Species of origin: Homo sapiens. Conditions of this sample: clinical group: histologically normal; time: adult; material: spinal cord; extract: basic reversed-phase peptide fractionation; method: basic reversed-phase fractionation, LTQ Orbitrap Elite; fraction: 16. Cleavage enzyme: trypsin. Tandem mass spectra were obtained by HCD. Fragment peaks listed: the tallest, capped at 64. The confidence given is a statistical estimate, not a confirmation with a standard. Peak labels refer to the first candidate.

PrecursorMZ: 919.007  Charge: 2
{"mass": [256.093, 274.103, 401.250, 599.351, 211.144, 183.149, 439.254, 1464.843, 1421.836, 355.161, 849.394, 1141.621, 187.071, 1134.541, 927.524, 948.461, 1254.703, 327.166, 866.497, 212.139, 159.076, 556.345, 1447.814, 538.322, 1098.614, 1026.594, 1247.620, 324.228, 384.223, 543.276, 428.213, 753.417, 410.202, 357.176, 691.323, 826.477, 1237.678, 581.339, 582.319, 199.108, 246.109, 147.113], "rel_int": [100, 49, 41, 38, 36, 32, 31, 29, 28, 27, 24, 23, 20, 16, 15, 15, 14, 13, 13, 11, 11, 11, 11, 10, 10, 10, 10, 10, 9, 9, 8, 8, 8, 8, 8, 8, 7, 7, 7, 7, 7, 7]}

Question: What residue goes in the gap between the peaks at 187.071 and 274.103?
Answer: The step is 87.032; serine (S) has residue mass 87.032 and matches it.

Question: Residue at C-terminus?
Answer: Residue: lysine (K).

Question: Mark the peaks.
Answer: y1 +K = 147.113 | y3 +PR[Deamidated] = 401.250 | y5 +PT = 599.351 | y7 +NL = 826.477 | y8 +T = 927.524 | y9 +V = 1026.594 | y10 +D = 1141.621 | y11 +I = 1254.703 | y13 +PL = 1464.843 | b2 +DA = 187.071 | b3 +S = 274.103 | y3-NH3 = 384.223 | y5-H2O = 581.339 | y5-NH3 = 582.319 | y11-NH3 = 1237.678 | y13-NH3 = 1447.814 | b3-H2O = 256.093 | b4-H2O = 355.161 | a2 = 159.076 | a3 = 246.109 | internal PL-CO = 183.149 | internal PT = 199.108 | internal PL = 211.144 | internal PLI = 324.228 | internal PLID = 439.254 | internal PLIDV = 538.322

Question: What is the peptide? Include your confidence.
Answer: DASVPLIDVTNLPTPR[Deamidated]K
How sure: confident, 99%

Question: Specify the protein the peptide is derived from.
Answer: Exocyst complex component 4 (EXOC4, Q96A65), residues 224 to 240.

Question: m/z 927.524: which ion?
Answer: The peak at m/z 927.524 is the ion y8, which here means the last 8 residues (TNLPTPRK), charge 1+.

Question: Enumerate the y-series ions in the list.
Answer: y1, y3, y5, y7, y8, y9, y10, y11 and y13.